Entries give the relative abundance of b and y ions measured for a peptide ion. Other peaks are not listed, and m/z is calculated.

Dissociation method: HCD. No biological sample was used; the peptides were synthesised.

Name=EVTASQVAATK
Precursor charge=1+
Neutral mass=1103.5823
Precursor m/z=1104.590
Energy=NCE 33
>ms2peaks
229.118 (13.0%) "b2"
248.160 (21.0%) "y2"
319.198 (23.0%) "y3"
330.166 (23.0%) "b3"
390.235 (100.0%) "y4"
401.203 (34.0%) "b4"
488.235 (31.0%) "b5"
489.303 (70.0%) "y5"
616.294 (64.0%) "b6"
617.362 (19.0%) "y6"
704.394 (39.0%) "y7"
715.362 (68.0%) "b7"
775.431 (16.0%) "y8"
786.399 (34.0%) "b8"
857.436 (24.0%) "b9"
876.479 (33.0%) "y9"
958.484 (12.0%) "b10"
975.547 (9.0%) "y10"

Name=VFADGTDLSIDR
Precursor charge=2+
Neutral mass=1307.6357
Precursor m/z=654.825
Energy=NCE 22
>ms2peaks
175.119 (3.0%) "y1"
247.144 (60.0%) "b2"
290.146 (4.0%) "y2"
318.181 (17.0%) "b3"
403.230 (3.0%) "y3"
433.208 (11.0%) "b4"
490.262 (11.0%) "y4"
531.757 (14.0%) "y10^2+"
591.277 (3.0%) "b6"
603.346 (8.0%) "y5"
605.291 (25.0%) "y11^2+"
706.304 (3.0%) "b7"
718.373 (13.0%) "y6"
819.421 (11.0%) "y7"
876.442 (28.0%) "y8"
991.469 (40.0%) "y9"
1062.506 (100.0%) "y10"
1209.575 (7.0%) "y11"

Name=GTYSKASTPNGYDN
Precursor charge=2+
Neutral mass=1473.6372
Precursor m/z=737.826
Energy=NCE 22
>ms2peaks
133.061 (11.0%) "y1"
159.076 (3.0%) "b2"
248.088 (32.0%) "y2"
322.140 (2.0%) "b3"
409.172 (10.0%) "b4"
411.151 (10.0%) "y3"
468.173 (5.0%) "y4"
532.754 (3.0%) "b11^2+"
537.267 (10.0%) "b5"
608.304 (16.0%) "b6"
614.286 (4.0%) "b12^2+"
658.791 (8.0%) "y12^2+"
671.799 (11.0%) "b13^2+"
679.268 (52.0%) "y6"
695.336 (36.0%) "b7"
780.316 (16.0%) "y7"
796.384 (100.0%) "b8"
867.348 (3.0%) "y8"
893.436 (4.0%) "b9"
938.385 (5.0%) "y9"
1007.479 (5.0%) "b10"
1064.501 (6.0%) "b11"
1066.480 (2.0%) "y10"
1153.512 (5.0%) "y11"
1227.564 (10.0%) "b12"
1316.575 (1.0%) "y12"
1342.591 (3.0%) "b13"

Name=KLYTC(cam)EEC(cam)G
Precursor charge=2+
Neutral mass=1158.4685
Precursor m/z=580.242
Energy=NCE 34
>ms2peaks
236.070 (100.0%) "y2"
242.186 (12.0%) "b2"
365.113 (5.0%) "y3"
398.189 (3.0%) "b6^2+"
405.250 (27.0%) "b3"
462.710 (2.0%) "b7^2+"
494.155 (1.0%) "y4"
506.297 (14.0%) "b4"
654.186 (2.0%) "y5"
666.328 (14.0%) "b5"
795.371 (26.0%) "b6"
924.413 (37.0%) "b7"

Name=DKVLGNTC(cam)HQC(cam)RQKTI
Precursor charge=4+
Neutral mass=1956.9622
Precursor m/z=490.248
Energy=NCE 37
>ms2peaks
132.102 (20.0%) "y1"
233.150 (14.0%) "y2"
244.129 (45.0%) "b2"
343.198 (35.0%) "b3"
357.522 (5.0%) "y8^3+"
361.245 (4.0%) "y3"
456.282 (7.0%) "b4"
467.250 (6.0%) "y7^2+"
501.570 (3.0%) "y12^3+"
513.303 (4.0%) "b5"
535.780 (35.0%) "y8^2+"
539.265 (5.0%) "y13^3+"
615.795 (18.0%) "y9^2+"
645.404 (6.0%) "y5"
666.319 (15.0%) "y10^2+"
723.340 (12.0%) "y11^2+"
751.851 (100.0%) "y12^2+"
805.435 (16.0%) "y6"
808.393 (32.0%) "y13^2+"
933.493 (20.0%) "y7"
1070.552 (8.0%) "y8"

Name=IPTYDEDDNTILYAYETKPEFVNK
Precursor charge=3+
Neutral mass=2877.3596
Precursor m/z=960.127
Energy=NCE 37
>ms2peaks
147.113 (13.0%) "y1"
211.144 (17.0%) "b2"
261.156 (42.0%) "y2"
312.192 (9.0%) "b3"
360.224 (13.0%) "y3"
475.255 (4.0%) "b4"
507.293 (22.0%) "y4"
590.282 (10.0%) "b5"
627.822 (4.0%) "y10^2+"
636.335 (4.0%) "y5"
663.340 (2.0%) "y11^2+"
719.325 (5.0%) "b6"
733.388 (100.0%) "y6"
744.872 (2.0%) "y12^2+"
834.352 (9.0%) "b7"
861.483 (15.0%) "y7"
949.379 (19.0%) "b8"
962.531 (16.0%) "y8"
1023.015 (1.0%) "y17^2+"
1063.422 (13.0%) "b9"
1091.573 (10.0%) "y9"
1164.469 (25.0%) "b10"
1254.636 (16.0%) "y10"
1277.553 (10.0%) "b11"
1325.674 (15.0%) "y11"
1390.637 (3.0%) "b12"
1488.737 (11.0%) "y12"
1601.821 (8.0%) "y13"

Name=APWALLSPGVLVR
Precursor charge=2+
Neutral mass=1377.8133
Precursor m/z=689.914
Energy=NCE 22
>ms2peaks
169.097 (8.0%) "b2"
175.119 (5.0%) "y1"
274.187 (3.0%) "y2"
355.176 (20.0%) "b3"
387.271 (8.0%) "y3"
426.214 (27.0%) "b4"
486.340 (1.0%) "y4"
539.298 (54.0%) "b5"
543.361 (2.0%) "y5"
605.869 (17.0%) "y11^2+"
640.414 (73.0%) "y6"
652.382 (63.0%) "b6"
654.395 (17.0%) "y12^2+"
727.446 (100.0%) "y7"
739.414 (30.0%) "b7"
840.530 (68.0%) "y8"
953.614 (30.0%) "y9"
992.556 (5.0%) "b10"
1024.651 (20.0%) "y10"
1105.641 (1.0%) "b11"
1204.709 (2.0%) "b12"
1210.731 (10.0%) "y11"

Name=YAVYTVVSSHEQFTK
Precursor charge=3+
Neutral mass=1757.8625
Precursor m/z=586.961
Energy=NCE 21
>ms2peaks
235.108 (49.4%) "b2"
334.176 (13.6%) "b3"
482.230 (1.2%) "y8^2+"
497.239 (1.2%) "b4"
531.764 (3.7%) "y9^2+"
581.299 (17.3%) "y10^2+"
631.822 (23.5%) "y11^2+"
713.354 (65.4%) "y12^2+"
762.888 (100.0%) "y13^2+"
789.389 (1.2%) "y6"
798.407 (27.1%) "y14^2+"
963.453 (3.7%) "y8"
1062.521 (2.5%) "y9"